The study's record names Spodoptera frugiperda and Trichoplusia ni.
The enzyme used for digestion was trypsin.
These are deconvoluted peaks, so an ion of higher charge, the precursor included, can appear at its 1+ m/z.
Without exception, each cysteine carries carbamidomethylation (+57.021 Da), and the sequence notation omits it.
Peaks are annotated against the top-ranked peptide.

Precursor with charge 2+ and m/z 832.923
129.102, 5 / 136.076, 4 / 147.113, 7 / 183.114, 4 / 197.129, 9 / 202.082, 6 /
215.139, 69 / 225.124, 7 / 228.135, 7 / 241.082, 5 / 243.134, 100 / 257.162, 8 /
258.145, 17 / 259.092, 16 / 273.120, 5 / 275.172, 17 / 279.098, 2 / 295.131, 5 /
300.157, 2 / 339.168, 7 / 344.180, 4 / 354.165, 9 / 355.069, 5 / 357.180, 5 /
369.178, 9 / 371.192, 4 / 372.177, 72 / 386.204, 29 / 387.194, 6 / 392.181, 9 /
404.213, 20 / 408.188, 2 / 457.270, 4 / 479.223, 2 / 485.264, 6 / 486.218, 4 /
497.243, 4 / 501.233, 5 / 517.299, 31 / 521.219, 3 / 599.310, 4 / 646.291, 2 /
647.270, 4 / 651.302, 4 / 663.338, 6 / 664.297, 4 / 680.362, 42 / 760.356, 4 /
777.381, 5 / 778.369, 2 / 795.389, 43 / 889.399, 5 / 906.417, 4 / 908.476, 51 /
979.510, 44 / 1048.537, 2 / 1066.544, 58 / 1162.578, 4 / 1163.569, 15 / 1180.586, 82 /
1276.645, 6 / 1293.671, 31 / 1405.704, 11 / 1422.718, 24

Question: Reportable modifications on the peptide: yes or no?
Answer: No, none.

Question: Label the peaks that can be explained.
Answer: [(147.11, "y1"), (275.17, "y2"), (404.21, "y3"), (517.30, "y4"), (680.36, "y5"), (795.39, "y6"), (908.48, "y7"), (979.51, "y8"), (1066.54, "y9"), (1180.59, "y10"), (1293.67, "y11"), (1422.72, "y12"), (243.13, "b2"), (372.18, "b3"), (485.26, "b4"), (599.31, "b5"), (129.10, "y1-H2O"), (257.16, "y2-H2O"), (258.15, "y2-NH3"), (386.20, "y3-H2O"), (663.34, "y5-NH3"), (777.38, "y6-H2O"), (778.37, "y6-NH3"), (1048.54, "y9-H2O"), (1162.58, "y10-H2O"), (1163.57, "y10-NH3"), (1276.65, "y11-NH3"), (225.12, "b2-H2O"), (354.17, "b3-H2O"), (215.14, "a2"), (344.18, "a3"), (457.27, "a4"), (202.08, "internal NS"), (228.14, "internal LN"), (241.08, "internal EE-H2O"), (259.09, "internal EE"), (273.12, "internal NSA"), (279.10, "internal DY"), (300.16, "internal ALD"), (339.17, "internal ELN-H2O"), (357.18, "internal ELN"), (371.19, "internal LEQ"), (392.18, "internal LDY"), (486.22, "internal EELN"), (136.08, "immonium Y")]

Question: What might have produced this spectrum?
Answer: {"LEELNSALDYLEQK": "99%"}

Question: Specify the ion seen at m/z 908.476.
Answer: m/z 908.476 is labelled y7, which refers to the last 7 residues (LDYLEQK), charge 1+.

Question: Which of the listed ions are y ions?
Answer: y1, y2, y3, y4, y5, y6, y7, y8, y9, y10, y11 and y12.